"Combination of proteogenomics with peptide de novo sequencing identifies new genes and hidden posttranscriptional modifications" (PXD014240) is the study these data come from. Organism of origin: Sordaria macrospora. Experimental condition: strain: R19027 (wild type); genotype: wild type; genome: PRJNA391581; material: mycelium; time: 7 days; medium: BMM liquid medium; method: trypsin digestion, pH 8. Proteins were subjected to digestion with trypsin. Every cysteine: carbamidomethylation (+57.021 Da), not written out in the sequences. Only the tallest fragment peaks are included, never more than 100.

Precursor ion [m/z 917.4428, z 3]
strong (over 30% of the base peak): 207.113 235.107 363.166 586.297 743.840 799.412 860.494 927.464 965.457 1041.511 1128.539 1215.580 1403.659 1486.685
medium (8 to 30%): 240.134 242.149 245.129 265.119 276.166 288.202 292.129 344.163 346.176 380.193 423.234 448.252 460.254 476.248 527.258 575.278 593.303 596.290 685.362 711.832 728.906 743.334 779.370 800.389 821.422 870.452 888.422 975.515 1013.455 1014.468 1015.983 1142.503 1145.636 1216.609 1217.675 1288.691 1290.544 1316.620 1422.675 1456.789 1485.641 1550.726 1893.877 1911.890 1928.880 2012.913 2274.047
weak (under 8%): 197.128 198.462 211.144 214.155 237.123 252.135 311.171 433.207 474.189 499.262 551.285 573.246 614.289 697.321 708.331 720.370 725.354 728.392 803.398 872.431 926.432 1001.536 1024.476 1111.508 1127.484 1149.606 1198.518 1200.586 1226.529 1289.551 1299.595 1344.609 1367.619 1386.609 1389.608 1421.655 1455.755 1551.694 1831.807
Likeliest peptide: AYQLPFTPGPGAFSTSSNGANVYFTR
Conf.: firm, 99%
Other possibilities: none
Molecular formula: C126H180N32O38; Matched intensity: 59%; Backbone bonds with an ion: 19 of 25; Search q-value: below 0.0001; Protein's organism: Sordaria macrospora; Measured neutral mass: 2749.307 Da; Residues whose order the peaks leave open: A1-Y2, P5-F6, P8-G9, P10-A12, T25-R26
Peak annotations: 363.17 is b3; 965.46 is y19(2+); 235.11 is b2; 927.46 is y8; 1128.54 is y10; 586.30 is y4; 1041.51 is y9; 1215.58 is y11; 207.11 is a2; 1403.66 is y13; 799.41 is y6; 1911.89 is y19-18; 476.25 is b4; 1316.62 is y12; 1550.73 is y14; 423.23 is y3; 888.42 is y17(2+); 870.45 is y7; 821.42 is b7; 1015.98 is y20(2+); 2012.91 is y20-18; 380.19 is PGPGA internal; 527.26 is PGPGAF internal; 276.17 is y2; 346.18 is PFT internal; 685.36 is y5; 245.13 is PF internal; 448.25 is a4; 242.15 is QL internal; 292.13 is YQ internal; 1111.51 is y10-17; 1024.48 is y9-17; 1386.61 is y13-17; 803.40 is b7-18; 1200.59 is b12; 214.16 is QL-28 internal; 252.14 is PGP internal; 720.37 is b6; 1299.60 is y12-17; 211.14 is LP internal